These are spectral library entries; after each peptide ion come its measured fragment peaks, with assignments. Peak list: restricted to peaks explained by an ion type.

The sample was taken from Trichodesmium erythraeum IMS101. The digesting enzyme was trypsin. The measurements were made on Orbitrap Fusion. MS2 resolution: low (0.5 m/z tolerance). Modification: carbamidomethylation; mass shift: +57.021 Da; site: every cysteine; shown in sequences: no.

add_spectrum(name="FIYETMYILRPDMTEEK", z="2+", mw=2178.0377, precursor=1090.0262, ms2=[(136.1,239,"imm Y"),(233.1,999,"a2"),(261.2,325,"b2"),(637.3,220,"y5"),(849.4,222,"y7"),(878.3,217,"y14 2+"),(1005.6,397,"y8"),(1118.5,271,"y9"),(1231.6,259,"y10"),(1394.6,332,"y11"),(1395.7,217,"y11 13C"),(1525.7,296,"y12")])
Est. probability: 0.99

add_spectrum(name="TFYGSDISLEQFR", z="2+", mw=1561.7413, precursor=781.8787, ms2=[(136.1,376,"imm Y"),(175.1,112,"y1"),(221.1,999,"a2"),(249.1,202,"b2"),(412.2,104,"b3"),(450.1,150,"y3"),(579.3,135,"y4"),(692.4,178,"y5"),(779.3,864,"y6"),(892.5,386,"y7"),(893.5,166,"y7 13C"),(1007.4,169,"y8"),(1008.5,85,"y8 13C"),(1094.5,212,"y9"),(1151.6,638,"y10"),(1152.4,312,"y10 13C"),(1314.5,318,"y11")])
Est. probability: 0.99